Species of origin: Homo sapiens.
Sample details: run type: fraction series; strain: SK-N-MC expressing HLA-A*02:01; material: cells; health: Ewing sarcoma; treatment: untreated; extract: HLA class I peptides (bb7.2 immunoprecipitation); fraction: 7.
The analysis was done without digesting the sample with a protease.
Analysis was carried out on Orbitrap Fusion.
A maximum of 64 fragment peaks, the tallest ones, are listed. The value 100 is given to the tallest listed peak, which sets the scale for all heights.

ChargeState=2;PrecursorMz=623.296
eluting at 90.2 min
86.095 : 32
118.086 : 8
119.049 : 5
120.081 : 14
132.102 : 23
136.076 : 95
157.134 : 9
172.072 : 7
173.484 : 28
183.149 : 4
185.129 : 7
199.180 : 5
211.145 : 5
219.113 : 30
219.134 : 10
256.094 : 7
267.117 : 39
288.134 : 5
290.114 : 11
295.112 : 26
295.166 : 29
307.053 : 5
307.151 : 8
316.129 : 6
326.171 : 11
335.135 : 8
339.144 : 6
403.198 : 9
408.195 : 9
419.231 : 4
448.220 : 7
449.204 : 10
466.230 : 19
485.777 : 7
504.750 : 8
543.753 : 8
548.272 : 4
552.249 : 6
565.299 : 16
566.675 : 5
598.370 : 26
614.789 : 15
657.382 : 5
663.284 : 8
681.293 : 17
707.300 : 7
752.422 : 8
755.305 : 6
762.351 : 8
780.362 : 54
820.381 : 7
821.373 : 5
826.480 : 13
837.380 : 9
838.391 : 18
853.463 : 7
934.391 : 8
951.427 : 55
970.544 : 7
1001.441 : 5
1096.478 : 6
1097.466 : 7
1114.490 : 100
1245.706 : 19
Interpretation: YMIGSEVGNYL
Confidence: very high
Mods: none
Formula: C56H84N12O18S
Calculated mass: 1244.5747 Da
Source protein: SWI/SNF-related matrix-associated actin-dependent regulator of chromatin subfamily B member 1 (SMARCB1, Q12824)
Protein positions: 26-36
Taxon: Homo sapiens
Neutral mass: 1244.577 Da
Interpreted peaks: 86.095 -> L/I immonium, 132.102 -> y_1, 136.076 -> Y immonium, 172.072 -> int. GN, 267.117 -> a_2, 295.112 -> b_2, 295.166 -> y_2, 335.135 -> int. GNY, 408.195 -> b_3, 448.220 -> y_4-H2O, 449.204 -> y_4-NH3, 466.230 -> y_4, 548.272 -> y_5-NH3, 552.249 -> b_5, 565.299 -> y_5, 663.284 -> b_6-H2O, 681.293 -> b_6, 762.351 -> b_7-H2O, 780.362 -> b_7, 820.381 -> y_8-H2O, 821.373 -> y_8-NH3, 837.380 -> b_8, 838.391 -> y_8, 934.391 -> b_9-NH3, 951.427 -> b_9, 1096.478 -> b_10-H2O, 1097.466 -> b_10-NH3, 1114.490 -> b_10